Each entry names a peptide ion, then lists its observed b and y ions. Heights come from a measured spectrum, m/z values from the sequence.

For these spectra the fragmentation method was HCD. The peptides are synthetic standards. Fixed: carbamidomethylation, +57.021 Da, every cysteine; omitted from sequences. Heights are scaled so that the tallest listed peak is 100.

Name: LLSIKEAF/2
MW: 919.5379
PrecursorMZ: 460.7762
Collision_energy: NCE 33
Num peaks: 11
166.086 41 y1
227.175 52 b2
237.123 6 y2
314.207 10 b3
366.166 4 y3
494.261 100 y4
607.345 18 y5
684.429 4 b6
694.377 81 y6
755.466 4 b7
807.461 16 y7

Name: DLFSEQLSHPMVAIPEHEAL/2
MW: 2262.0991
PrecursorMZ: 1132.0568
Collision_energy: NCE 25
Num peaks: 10
469.241 13 y4
695.336 100 y6
808.420 7 y7
879.457 7 y8
966.470 13 b17^2
1030.991 33 b18^2
1057.495 20 b9
1066.510 33 b19^2
1206.619 20 y11
1568.778 7 b14

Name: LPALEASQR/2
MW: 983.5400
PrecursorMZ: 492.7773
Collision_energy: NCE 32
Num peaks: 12
175.119 4 y1
211.144 16 b2
282.181 25 b3
390.210 10 y3
395.265 2 b4
436.235 83 y8^2
461.247 35 y4
524.308 2 b5
590.289 57 y5
703.373 69 y6
774.410 100 y7
871.463 32 y8

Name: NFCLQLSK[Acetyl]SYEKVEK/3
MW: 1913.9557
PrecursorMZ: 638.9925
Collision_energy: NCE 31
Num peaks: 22
147.113 17 y1
262.119 22 b2
276.155 15 y2
375.224 9 y3
422.149 19 b3
441.732 4 y7^2
503.319 10 y4
526.785 4 y8^2
570.301 18 y9^2
626.843 28 y10^2
632.361 9 y5
690.872 32 y11^2
747.414 65 y12^2
776.376 3 b6
795.425 15 y6
827.429 100 y13^2
882.457 39 y7
900.964 11 y14^2
1052.562 16 y8
1139.594 47 y9
1252.678 26 y10
1380.737 7 y11

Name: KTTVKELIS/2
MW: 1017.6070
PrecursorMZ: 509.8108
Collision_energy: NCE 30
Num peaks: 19
106.050 21 y1
219.134 39 y2
230.150 19 b2
331.198 6 b3
332.218 1 y3
344.205 4 b6^2
395.239 3 y7^2
400.747 54 b7^2
430.266 36 b4
457.289 100 b8^2
461.261 1 y4
558.361 15 b5
589.356 18 y5
687.404 13 b6
688.424 12 y6
789.472 31 y7
800.488 57 b7
890.519 36 y8
913.572 10 b8

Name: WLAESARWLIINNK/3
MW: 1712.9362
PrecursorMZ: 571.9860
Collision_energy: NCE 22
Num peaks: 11
300.171 17 b2
371.208 2 b3
375.199 1 y3
488.283 3 y4
557.296 3 b9^2
564.338 2 y9^2
601.367 5 y5
607.854 6 y10^2
672.375 11 y11^2
707.894 100 y12^2
764.436 18 y13^2

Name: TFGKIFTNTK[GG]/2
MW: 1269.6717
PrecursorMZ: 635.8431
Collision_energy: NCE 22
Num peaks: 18
249.123 44 b2
261.156 94 y1
306.145 7 b3
362.203 71 y2
434.240 21 b4
476.246 38 y3
511.785 45 y8^2
547.324 55 b5
577.294 74 y4
585.319 23 y9^2
694.392 73 b6
724.362 56 y5
795.440 28 b7
837.446 30 y6
909.483 41 b8
965.541 10 y7
1010.531 51 b9
1022.563 100 y8

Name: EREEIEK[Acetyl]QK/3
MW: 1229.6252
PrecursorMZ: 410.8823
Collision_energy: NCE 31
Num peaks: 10
147.113 27 y1
275.171 12 y2
286.151 8 b2
415.194 10 b3
445.277 38 y3
544.236 100 b4
574.320 42 y4
657.320 15 b5
687.404 3 y5
786.363 2 b6

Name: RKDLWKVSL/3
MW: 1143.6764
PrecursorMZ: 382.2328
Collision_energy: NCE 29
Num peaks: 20
132.102 74 y1
143.105 4 b2^2
200.619 44 b3^2
219.134 48 y2
257.161 21 b4^2
285.203 13 b2
316.692 2 y5^2
318.202 3 y3
350.200 18 b5^2
373.234 4 y6^2
400.230 100 b3
414.248 93 b6^2
446.297 50 y4
463.782 82 b7^2
507.298 82 b8^2
513.314 27 b4
632.377 41 y5
699.394 61 b5
745.461 3 y6
827.489 26 b6

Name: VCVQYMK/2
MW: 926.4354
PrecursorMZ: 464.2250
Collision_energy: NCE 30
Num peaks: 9
147.113 21 y1
260.106 45 b2
278.153 15 y2
359.175 5 b3
414.691 15 y6^2
441.217 37 y3
569.275 25 y4
668.344 93 y5
828.374 100 y6

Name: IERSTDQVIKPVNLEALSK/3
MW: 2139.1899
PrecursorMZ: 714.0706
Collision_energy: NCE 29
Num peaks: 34
147.113 11 y1
234.145 22 y2
243.134 2 b2
347.229 2 y3
399.235 2 b3
415.704 11 b7^2
418.266 9 y4
465.238 13 b8^2
485.782 20 y9^2
521.780 2 b9^2
547.309 2 y5
549.830 19 y10^2
585.828 2 b10^2
606.372 2 y11^2
634.354 7 b11^2
655.906 1 y12^2
660.393 2 y6
702.342 22 b6
719.935 13 y13^2
740.910 6 b13^2
774.436 7 y7
797.452 5 b14^2
830.400 21 b7
861.973 7 b15^2
873.504 4 y8
897.491 9 b16^2
929.469 47 b8
954.033 6 b17^2
970.557 100 y9
997.549 2 b18^2
1042.553 63 b9
1098.652 17 y10
1170.648 13 b10
1211.736 5 y11

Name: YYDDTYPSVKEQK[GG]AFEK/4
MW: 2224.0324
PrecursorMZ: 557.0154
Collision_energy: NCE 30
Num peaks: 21
147.113 6 y1
276.155 4 y2
327.134 6 b2
423.224 4 y3
442.161 5 b3
468.921 38 y11^3
494.261 4 y4
523.275 2 y12^3
557.188 5 b4
561.301 7 y8^2
610.835 9 y9^2
654.351 27 y10^2
658.235 16 b5
702.878 100 y11^2
736.399 4 y5
784.409 2 y12^2
834.933 2 y13^2
864.457 3 y6
892.447 2 y14^2
993.500 8 y7
1121.595 4 y8

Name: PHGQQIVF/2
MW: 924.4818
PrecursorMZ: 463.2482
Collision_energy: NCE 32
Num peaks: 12
166.086 58 y1
210.603 2 b4^2
235.119 13 b2
265.155 14 y2
274.632 19 b5^2
292.140 3 b3
331.174 3 b6^2
420.199 14 b4
548.258 100 b5
634.356 4 y5
661.342 65 b6
760.410 8 b7

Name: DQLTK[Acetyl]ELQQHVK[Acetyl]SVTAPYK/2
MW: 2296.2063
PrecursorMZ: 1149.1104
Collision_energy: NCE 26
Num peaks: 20
244.093 6 b2
357.177 5 b3
407.229 100 y3
478.266 24 y4
579.314 22 y5
678.382 6 y6
757.373 6 b6
765.414 19 y7
920.502 7 y15^2
935.520 20 y8
971.026 10 y16^2
1171.647 10 y10
1263.633 9 b10
1299.706 8 y11
1362.701 10 b11
1427.764 8 y12
1532.807 9 b12
1540.848 6 y13
1669.891 8 y14
1890.992 7 b16